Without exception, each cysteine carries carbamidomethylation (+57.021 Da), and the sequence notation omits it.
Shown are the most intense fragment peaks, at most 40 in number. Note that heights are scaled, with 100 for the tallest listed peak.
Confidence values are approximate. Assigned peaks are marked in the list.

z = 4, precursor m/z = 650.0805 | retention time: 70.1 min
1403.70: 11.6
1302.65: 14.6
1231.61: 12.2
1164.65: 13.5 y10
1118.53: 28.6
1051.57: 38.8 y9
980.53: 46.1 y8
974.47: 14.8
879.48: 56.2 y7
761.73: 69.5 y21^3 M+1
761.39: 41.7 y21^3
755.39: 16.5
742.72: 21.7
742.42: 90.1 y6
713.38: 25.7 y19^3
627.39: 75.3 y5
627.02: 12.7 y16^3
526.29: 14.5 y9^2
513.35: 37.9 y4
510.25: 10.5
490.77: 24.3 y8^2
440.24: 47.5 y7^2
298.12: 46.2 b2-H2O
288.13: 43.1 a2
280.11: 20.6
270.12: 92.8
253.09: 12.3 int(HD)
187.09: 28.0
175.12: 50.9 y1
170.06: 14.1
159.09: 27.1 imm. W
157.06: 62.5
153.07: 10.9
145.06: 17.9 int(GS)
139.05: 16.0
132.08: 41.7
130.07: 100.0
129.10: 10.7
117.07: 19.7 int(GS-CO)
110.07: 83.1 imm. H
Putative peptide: EWGSGSDTLRCLALATHDNPLKR - 99%
Modifications: only the fixed ones; Formula: C110H177N35O36S; Intensity explained: 63%; Bonds covered: 11 of 22; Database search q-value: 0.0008; Protein: Sarcoplasmic/endoplasmic reticulum calcium ATPase 2 (Atp2a2, O55143); Precursor neutral mass: 2596.293 Da

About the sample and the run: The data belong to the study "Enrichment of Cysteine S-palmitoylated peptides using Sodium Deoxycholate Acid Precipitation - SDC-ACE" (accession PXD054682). Species listed for the study: Acyrthosiphon pisum and Mus musculus. Recorded for this sample: material: tissue membrane protein fraction (pooled TMT mix of six tissues); tmt channels: kidney, heart, brain, liver, brown adipose tissue, white adipose tissue (2 replicates each), tissue mixture; extract: SDC-ACE enriched de-palmitoylated peptides; method: TMTpro labelling, high pH RP fractionation, Orbitrap Exploris 480, HCD; fraction: high pH fraction 03. Protease for the digest: trypsin. Ions fragmented via HCD.